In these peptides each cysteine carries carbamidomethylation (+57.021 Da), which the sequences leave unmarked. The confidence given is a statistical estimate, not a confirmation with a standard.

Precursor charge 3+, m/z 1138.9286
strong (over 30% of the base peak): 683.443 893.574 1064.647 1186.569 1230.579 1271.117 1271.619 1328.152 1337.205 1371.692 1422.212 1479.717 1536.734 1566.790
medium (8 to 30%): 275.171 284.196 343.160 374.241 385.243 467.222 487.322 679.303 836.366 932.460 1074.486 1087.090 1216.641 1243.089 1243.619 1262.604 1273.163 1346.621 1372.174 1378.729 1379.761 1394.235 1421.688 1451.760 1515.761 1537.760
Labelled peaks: 275.171 y2; 374.241 y3; 487.322 y4; 683.443 y6; 893.574 y8; 1064.647 y10; 1515.761 y27++; 284.196 b3; 385.243 b4
Proposed peptide: GLLTEDNGALCVFLEEFKNAEGNPLPVIVQK
Confidence: 90%
Modifications: only the fixed ones; Molecular formula: C153H244N38O48S; Calculated mass: 3413.7541 Da; Precursor mass error: +2.9 ppm; Share of listed intensity explained: 23%; Cleavages seen: 8 of 30; From protein: Arginine--tRNA ligase (argS, Q9HUC8); Order not fixed by the main ion series: G1-L3, E5-E21, G22-N23, P24-L25, P26-V27, Q30-K31

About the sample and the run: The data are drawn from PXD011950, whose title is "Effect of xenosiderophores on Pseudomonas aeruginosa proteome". Organism(s): Pseudomonas aeruginosa PAO1. Recorded for this sample: strain: PAO1; material: cell lysate; medium: iron-starvation medium. The proteins underwent trypsin digestion. Spectra were acquired on Q Exactive.